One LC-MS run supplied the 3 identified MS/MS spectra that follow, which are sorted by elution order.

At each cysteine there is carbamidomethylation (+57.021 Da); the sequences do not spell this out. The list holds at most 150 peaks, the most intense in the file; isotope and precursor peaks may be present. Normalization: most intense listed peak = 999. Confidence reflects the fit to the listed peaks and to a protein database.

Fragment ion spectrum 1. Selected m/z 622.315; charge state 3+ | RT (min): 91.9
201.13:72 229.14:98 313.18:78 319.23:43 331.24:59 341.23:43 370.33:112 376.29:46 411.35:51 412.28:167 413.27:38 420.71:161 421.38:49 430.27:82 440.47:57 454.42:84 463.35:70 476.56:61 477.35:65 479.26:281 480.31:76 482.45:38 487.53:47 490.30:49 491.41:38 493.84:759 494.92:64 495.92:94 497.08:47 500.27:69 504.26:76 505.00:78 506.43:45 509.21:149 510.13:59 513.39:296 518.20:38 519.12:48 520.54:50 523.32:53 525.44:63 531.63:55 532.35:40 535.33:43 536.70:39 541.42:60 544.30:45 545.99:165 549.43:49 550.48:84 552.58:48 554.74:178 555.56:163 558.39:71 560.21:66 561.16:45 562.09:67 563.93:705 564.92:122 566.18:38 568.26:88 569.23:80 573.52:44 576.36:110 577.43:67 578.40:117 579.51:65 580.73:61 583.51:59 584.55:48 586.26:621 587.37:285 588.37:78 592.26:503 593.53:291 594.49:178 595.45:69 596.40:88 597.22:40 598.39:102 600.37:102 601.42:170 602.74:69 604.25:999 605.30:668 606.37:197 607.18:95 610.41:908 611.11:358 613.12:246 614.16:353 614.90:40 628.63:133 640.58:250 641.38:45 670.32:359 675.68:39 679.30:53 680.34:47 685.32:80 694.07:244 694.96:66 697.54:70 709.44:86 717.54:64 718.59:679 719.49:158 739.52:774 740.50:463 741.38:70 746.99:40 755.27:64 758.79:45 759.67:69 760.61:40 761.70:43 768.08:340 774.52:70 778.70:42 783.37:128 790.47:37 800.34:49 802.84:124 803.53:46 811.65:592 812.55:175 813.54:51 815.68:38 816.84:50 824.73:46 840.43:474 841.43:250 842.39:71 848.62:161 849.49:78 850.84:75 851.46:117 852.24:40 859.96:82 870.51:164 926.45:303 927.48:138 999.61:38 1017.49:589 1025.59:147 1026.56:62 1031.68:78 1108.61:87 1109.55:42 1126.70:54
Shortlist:
1) (fo)-SQSVRPGADVTFICTAK [very likely, 85%]
2) other [long shot, 15%]
Elemental formula: C79H129N23O27S | Matched intensity: 34% | Taxon: Homo sapiens | Measured neutral mass: 1863.923 Da | Residues the ladder does not order: S1-Q2, P6-D9, T15-A16
Peak labels: 319.23 [y3+], 479.26 [y4+], 592.26 [y5+], 739.52 [y6+], 840.43 [y7+], 420.71 [y7++], 640.58 [y12++], 718.59 [y13++], 768.08 [y14++], 811.65 [y15++], 331.24 [b3+], 430.27 [b4+], 586.26 [b5+], 926.45 [b9+], 1025.59 [b10+], 513.39 [b10++], 1126.70 [b11+], 694.07 [b13++], 859.96 [b16++], 412.28 [b4-H2O+], 568.26 [b5-H2O+], 1108.61 [b11-H2O+ or y10-NH3+], 480.31 [y4+ isotope], 587.37 [b5+ isotope], 740.50 [y6+ isotope], 841.43 [y7+ isotope], 927.48 [b9+ isotope], 1026.56 [b10+ isotope]

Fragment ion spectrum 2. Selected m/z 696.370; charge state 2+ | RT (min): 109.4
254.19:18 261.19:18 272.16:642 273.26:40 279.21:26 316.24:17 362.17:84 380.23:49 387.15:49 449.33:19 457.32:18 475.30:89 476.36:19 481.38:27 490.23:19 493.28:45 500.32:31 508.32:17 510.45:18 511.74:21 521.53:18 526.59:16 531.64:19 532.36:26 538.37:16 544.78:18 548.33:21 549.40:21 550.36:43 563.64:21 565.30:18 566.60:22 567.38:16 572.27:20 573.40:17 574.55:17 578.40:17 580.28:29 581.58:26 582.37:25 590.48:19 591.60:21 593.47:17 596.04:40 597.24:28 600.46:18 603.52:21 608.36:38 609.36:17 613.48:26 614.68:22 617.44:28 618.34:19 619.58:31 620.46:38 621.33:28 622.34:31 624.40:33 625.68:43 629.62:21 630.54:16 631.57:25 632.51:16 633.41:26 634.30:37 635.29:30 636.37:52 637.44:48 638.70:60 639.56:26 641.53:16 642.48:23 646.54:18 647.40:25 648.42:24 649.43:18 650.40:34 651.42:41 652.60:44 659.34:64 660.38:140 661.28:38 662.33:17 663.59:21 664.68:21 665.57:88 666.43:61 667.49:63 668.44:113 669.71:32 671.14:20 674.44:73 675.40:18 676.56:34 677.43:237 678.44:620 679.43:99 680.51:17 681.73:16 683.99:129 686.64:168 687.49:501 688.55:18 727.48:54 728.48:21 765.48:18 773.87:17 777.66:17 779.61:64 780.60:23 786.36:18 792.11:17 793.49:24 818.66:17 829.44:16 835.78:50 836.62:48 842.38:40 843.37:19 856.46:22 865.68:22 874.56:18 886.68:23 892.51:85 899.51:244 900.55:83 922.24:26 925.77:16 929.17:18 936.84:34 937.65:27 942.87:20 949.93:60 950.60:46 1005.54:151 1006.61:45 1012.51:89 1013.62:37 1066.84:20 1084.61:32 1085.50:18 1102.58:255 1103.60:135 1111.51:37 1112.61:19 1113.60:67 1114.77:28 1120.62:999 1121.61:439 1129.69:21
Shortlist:
1) (fo)-LHTLGDNLLDPR [very likely, 90%]
Elemental formula: C60H98N18O20 | Matched intensity: 49% | Taxon: Homo sapiens | Measured neutral mass: 1390.725 Da | Residues the ladder does not order: L1-H2, P11-R12
Peak labels: 272.16 [y2+], 387.15 [y3+], 500.32 [y4+], 613.48 [y5+], 727.48 [y6+], 842.38 [y7+], 899.51 [y8+], 1012.51 [y9+], 1113.60 [y10+], 279.21 [b2+], 380.23 [b3+], 493.28 [b4+], 550.36 [b5+], 665.57 [b6+], 892.51 [b8+], 1005.54 [b9+], 1120.62 [b10+], 362.17 [b3-H2O+], 475.30 [b4-H2O+], 532.36 [b5-H2O+], 647.40 [b6-H2O+], 1102.58 [b10-H2O+], 687.49 [prec-H2O++], 476.36 [b4-H2O+ isotope], 728.48 [y6+ isotope], 843.37 [y7+ isotope], 900.55 [y8+ isotope], 1006.61 [b9+ isotope], 1013.62 [y9+ isotope], 1114.77 [y10+ isotope], 1121.61 [b10+ isotope]

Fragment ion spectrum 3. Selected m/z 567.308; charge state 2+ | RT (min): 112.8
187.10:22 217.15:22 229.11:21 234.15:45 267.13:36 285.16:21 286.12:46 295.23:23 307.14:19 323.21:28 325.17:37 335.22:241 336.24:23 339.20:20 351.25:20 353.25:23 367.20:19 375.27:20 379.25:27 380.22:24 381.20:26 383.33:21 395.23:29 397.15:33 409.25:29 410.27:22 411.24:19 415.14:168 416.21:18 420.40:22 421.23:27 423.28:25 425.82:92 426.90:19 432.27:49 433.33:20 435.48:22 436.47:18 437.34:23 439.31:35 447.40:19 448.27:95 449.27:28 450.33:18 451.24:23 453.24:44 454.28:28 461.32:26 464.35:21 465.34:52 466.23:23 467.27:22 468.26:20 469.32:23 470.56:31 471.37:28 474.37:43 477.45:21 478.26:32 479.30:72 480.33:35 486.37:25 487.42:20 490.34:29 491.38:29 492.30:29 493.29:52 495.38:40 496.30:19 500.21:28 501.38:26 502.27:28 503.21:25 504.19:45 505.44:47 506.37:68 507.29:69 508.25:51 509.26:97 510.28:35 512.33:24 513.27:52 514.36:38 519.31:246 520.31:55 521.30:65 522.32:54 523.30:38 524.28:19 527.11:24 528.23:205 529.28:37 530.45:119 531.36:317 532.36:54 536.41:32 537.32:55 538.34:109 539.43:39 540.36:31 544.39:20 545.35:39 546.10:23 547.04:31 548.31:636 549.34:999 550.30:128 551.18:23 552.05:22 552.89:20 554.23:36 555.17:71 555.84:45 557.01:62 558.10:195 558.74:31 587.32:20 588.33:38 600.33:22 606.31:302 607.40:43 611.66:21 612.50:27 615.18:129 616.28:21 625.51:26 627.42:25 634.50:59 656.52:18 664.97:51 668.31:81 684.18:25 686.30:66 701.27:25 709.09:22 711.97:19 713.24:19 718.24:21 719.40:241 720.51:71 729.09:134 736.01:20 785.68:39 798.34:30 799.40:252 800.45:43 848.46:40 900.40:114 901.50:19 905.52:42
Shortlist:
1) (fo)-SLGEISALTSK [very likely, 90%]
Elemental formula: C48H84N12O19 | Matched intensity: 32% | Taxon: Homo sapiens | Measured neutral mass: 1132.601 Da | Residues the ladder does not order: S1-L2, S10-K11
Peak labels: 234.15 [y2+], 335.22 [y3+], 448.27 [y4+], 519.31 [y5+], 606.31 [y6+], 719.40 [y7+], 848.46 [y8+], 229.11 [b2+], 286.12 [b3+], 415.14 [b4+], 528.23 [b5+], 615.18 [b6+], 686.30 [b7+], 799.40 [b8+], 900.40 [b9+], 588.33 [y6-H2O+], 397.15 [b4-H2O+], 668.31 [b7-H2O+], 558.10 [prec-H2O++], 416.21 [b4+ isotope], 449.27 [y4+ isotope], 520.31 [y5+ isotope], 529.28 [b5+ isotope], 607.40 [y6+ isotope], 616.28 [b6+ isotope], 720.51 [y7+ isotope], 800.45 [b8+ isotope], 901.50 [b9+ isotope]

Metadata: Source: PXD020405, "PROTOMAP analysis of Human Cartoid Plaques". Species sampled: Homo sapiens. 100 µg protein extract separated on 10% SDS-PAGE; each lane cut into 22 bands, in-gel trypsin digestion; label-free LC-MS/MS on LTQ or LTQ Orbitrap Velos. Sample details: material: carotid atherosclerotic plaque tissue; clinical group: carotid atherosclerosis; method: SDS-PAGE in-gel tryptic digest, label-free LC-MS/MS; fraction: gel band 1. Proteolytic enzyme: trypsin. Fragmentation | CID. Fragment masses are of low resolution, good to about 0.5 m/z.